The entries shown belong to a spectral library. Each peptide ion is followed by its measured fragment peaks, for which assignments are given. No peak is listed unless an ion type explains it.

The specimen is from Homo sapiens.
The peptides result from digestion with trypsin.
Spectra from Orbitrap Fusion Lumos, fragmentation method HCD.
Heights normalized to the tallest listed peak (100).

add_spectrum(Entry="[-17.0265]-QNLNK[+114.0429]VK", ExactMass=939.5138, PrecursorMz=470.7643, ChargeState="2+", mz=[602.364, 147.112, 488.322, 129.102, 246.181, 130.086, 585.338, 311.172, 357.190, 339.165, 226.082], intensity=[100, 98, 71, 65, 54, 45, 28, 25, 22, 22, 20], ion=["y(4)", "y(1)", "y(3)", "y(1)-H2O", "y(2)", "y(1)-NH3", "y(4)-NH3", "a(3)", "NK[+114.0429] internal", "b(3)", "b(2)"])
Conf.: 99%

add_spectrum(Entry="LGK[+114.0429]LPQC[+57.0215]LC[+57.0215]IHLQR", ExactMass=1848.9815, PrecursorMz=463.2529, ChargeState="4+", mz=[662.833, 826.439, 553.321, 550.281, 175.118, 605.802, 666.408, 1099.542, 416.263, 303.177, 470.268, 277.162], intensity=[100, 77, 56, 54, 43, 41, 37, 27, 27, 26, 25, 23], ion=["y(10)(2+)", "y(6)", "y(4)", "y(8)(2+)", "y(1)", "y(9)-NH3(2+)", "y(5)", "y(8)", "y(3)", "y(2)", "y(7)(2+)", "y(4)(2+)"])
Conf.: 99%

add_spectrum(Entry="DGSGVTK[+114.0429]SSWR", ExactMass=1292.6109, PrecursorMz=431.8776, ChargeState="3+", mz=[535.262, 129.101, 448.230, 878.447, 361.197, 175.118, 173.055, 145.060, 777.398, 439.728, 299.098, 389.203, 517.252, 260.088, 232.091, 159.091, 157.097, 244.129], intensity=[100, 28, 26, 26, 21, 19, 19, 18, 14, 14, 11, 10, 6, 6, 5, 5, 4, 4], ion=["y(4)", "GV-CO internal", "y(3)", "y(6)", "y(2)", "y(1)", "b(2)", "a(2)", "y(5)", "y(6)(2+)", "b(4)-H2O", "y(5)(2+)", "y(4)-H2O", "b(3)", "a(3)", "imm W", "GV internal", "SGV internal"])
Conf.: 99%